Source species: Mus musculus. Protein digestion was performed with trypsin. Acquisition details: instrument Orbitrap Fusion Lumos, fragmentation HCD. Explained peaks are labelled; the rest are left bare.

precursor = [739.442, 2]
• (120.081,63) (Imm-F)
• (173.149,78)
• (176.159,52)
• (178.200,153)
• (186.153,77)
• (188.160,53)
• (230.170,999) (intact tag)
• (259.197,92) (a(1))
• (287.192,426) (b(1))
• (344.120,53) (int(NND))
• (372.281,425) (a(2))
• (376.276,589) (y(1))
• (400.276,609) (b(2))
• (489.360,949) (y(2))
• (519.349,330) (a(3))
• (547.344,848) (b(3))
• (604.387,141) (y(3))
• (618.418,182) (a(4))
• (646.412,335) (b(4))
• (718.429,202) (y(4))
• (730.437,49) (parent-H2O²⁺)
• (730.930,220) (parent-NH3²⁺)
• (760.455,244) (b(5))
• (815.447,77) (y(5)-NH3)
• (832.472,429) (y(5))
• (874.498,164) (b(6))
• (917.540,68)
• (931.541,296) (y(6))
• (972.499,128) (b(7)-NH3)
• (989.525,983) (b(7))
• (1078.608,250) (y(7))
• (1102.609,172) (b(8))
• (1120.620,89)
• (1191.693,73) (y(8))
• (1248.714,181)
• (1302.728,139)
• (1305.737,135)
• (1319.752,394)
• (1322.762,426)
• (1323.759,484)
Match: [TMT6plex]-GLFVNNDLK[TMT6plex]
Confidence in the match: confident, 99%
Explained intensity: 80%
Neutral mass: 1476.869 Da
Cleavage: one end was not made by the enzyme